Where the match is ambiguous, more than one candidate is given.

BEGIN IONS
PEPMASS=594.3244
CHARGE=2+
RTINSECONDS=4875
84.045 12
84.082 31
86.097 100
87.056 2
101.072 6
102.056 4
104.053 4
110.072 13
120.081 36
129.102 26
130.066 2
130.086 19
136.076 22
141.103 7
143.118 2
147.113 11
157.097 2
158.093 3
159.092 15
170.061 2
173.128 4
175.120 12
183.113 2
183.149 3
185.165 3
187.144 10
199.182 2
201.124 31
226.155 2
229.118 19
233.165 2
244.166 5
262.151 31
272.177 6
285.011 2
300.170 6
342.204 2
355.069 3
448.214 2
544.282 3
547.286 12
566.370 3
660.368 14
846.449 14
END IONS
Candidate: DIIWLVADSR
Certainty: firm, 99%
Mods: none; Matched intensity: 52%
Identified fragments: 175.12 y1, 262.15 y2, 448.21 y4, 547.29 y5, 660.37 y6, 846.45 y7, 229.12 b2, 342.20 b3, 158.09 y1-NH3, 201.12 a2, 272.18 int IW-CO, 300.17 int IW, 86.10 immonium L/I, 159.09 immonium W

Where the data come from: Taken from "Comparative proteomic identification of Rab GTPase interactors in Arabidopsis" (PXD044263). Taxon: Arabidopsis thaliana. Digestion: trypsin. For these measurements the instrument was Q Exactive.